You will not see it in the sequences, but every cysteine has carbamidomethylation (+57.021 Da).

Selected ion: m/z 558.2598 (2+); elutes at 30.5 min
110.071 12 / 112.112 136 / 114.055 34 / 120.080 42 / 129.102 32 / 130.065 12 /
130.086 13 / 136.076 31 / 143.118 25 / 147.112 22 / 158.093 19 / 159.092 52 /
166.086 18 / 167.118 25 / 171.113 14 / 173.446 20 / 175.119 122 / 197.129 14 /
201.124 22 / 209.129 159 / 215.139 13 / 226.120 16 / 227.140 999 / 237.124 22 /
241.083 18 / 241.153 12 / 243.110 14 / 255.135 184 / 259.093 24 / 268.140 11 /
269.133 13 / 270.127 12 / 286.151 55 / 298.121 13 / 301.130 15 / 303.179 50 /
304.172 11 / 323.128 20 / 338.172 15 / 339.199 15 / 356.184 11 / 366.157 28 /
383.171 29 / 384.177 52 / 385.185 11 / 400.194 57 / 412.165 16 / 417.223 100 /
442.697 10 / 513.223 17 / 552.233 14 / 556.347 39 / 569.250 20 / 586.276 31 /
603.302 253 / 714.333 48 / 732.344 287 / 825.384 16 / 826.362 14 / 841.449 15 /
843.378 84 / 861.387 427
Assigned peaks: {"y1 +R": 175.119, "y2 +Q": 303.179, "y3 +N": 417.223, "y4 +W": 603.302, "y5 +E": 732.344, "y6 +E": 861.387, "b2 +(+26)-DL": 255.135, "b3 +E": 384.177, "b4 +E": 513.223, "y1-NH3": 158.093, "y2-NH3": 286.151, "y3-NH3": 400.194, "y4-NH3": 586.276, "y5-H2O": 714.333, "y6-H2O": 843.378, "b2-H2O": 237.124, "a1": 114.055, "a2": 227.140, "a3": 356.184, "int. EE-H2O": 241.083, "int. NQ": 243.110, "int. EE": 259.093, "int. WN": 301.130, "W immonium": 159.092}
Proposed sequence: (+26)-DLEEWNQR
Assignment confidence: 85%
Modifications: an acetaldehyde adduct on the N-terminus
Matched intensity: 76%
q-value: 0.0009
Source protein: Clathrin light chain B (Cltb, Q6IRU5)
Residues: 135-142
Protein's organism: Mus musculus
Measured neutral mass: 1114.505 Da
Order not fixed by the main ion series: D1-L2

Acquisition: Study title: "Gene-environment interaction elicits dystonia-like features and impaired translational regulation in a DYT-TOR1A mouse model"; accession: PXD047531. Derived from Mus musculus. Recorded for this sample: material: cerebral cortex; treatment: naive (no nerve injury); fraction: 5. The sample was digested using trypsin. Instrument: Orbitrap Fusion (fragmentation by HCD).